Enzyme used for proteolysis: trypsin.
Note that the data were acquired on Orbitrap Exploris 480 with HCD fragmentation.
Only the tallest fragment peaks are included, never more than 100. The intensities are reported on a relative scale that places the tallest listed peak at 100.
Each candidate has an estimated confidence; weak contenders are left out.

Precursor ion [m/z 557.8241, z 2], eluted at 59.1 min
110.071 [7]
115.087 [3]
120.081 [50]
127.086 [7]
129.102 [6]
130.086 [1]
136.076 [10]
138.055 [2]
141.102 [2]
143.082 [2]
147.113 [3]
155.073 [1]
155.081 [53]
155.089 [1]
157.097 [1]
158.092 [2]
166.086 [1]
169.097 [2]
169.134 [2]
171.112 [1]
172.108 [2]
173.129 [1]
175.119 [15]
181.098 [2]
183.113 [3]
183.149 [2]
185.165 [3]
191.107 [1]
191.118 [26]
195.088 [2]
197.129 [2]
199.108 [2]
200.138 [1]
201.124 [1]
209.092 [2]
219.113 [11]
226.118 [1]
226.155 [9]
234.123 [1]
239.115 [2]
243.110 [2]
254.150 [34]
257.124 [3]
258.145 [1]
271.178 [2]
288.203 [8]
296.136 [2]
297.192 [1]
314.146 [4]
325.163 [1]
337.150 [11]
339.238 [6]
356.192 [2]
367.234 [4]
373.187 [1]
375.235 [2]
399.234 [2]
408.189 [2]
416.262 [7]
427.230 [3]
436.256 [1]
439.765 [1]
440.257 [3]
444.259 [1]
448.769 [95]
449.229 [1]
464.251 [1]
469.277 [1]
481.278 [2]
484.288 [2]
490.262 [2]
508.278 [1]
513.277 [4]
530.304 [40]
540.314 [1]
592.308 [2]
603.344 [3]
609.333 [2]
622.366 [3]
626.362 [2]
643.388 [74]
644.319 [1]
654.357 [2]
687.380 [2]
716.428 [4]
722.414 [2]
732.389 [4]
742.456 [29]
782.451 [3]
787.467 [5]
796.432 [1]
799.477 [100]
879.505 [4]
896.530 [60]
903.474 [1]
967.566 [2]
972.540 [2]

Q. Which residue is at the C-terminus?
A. Arginine (R)

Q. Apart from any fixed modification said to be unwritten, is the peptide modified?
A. No, there is none to report.

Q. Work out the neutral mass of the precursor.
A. (m/z − 1.00728) × 2 = 1113.634 Da.

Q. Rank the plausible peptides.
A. FAPGVLNQLR [0.99]

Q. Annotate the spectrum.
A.
mz,ion
120.081,imm(F)
127.086,int(PG-CO)
129.102,int(GV-CO)
141.102,int(AP-CO)
155.081,int(PG)
157.097,int(GV)
158.092,y1-NH3
169.097,int(AP)
175.119,y1
191.118,a2
219.113,b2
226.118,int(APG)
243.110,int(NQ)
254.150,int(PGV)
271.178,y2-NH3
288.203,y2
356.192,int(LNQ)
367.234,int(PGVL)
373.187,b4
399.234,y3-NH3
416.262,y3
440.257,y8-NH3^2
448.769,y8^2
469.277,int(LNQL)
481.278,int(PGVLN)
484.288,y9^2
513.277,y4-NH3
530.304,y4
609.333,int(PGVLNQ)
626.362,y5-NH3
643.388,y5
742.456,y6
782.451,y7-NH3
799.477,y7
879.505,y8-NH3
896.530,y8
967.566,y9
Looks chimeric with: AAGQALLDSLR/2 at m/z 557.81, with b2 143.082, y3 375.235, y4 490.262, y5 603.344, y6 716.428, y7 787.467